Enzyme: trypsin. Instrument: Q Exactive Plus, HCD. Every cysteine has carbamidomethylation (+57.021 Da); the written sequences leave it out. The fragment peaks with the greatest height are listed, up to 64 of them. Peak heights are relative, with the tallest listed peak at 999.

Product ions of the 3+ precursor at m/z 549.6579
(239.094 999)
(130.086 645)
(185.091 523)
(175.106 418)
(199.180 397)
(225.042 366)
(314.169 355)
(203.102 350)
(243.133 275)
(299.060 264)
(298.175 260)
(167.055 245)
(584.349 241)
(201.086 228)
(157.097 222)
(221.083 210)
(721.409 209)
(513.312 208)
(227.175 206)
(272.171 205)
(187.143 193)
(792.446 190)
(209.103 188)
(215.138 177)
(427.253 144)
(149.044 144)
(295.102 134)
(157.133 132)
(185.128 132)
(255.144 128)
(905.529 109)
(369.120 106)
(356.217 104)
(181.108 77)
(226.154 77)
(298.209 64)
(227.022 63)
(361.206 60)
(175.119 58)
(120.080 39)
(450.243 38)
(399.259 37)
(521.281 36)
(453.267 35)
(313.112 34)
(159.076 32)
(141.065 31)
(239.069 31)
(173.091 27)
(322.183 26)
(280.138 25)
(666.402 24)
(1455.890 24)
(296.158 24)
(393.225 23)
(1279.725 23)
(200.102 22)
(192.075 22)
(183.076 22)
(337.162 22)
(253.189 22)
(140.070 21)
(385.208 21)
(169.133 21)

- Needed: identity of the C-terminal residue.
  Arginine, symbol R.

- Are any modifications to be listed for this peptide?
  None.

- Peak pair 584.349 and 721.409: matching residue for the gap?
  The step is 137.060; histidine (H) has residue mass 137.059 and matches it.

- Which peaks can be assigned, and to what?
  175.119 → y1
272.171 → y2
513.312 → y5
584.349 → y6
721.409 → y7
361.206 → y7++
792.446 → y8
905.529 → y9
453.267 → y9++
203.102 → b2
255.144 → y2-NH3
185.091 → b2-H2O
298.175 → b3-H2O
175.106 → a2
200.102 → int(AGA)
280.138 → int(AHA)
296.158 → int(LEA-H2O)
298.209 → int(AIL)
314.169 → int(LEA)
322.183 → int(LAH)
337.162 → int(AHAG)
356.217 → int(LLE)
393.225 → int(LAHA)
427.253 → int(LLEA)

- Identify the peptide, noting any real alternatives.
  TTLLEAILAHAGAIPR, firm, 99%

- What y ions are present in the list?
  y1, y2, y5, y6, y7, y8 and y9.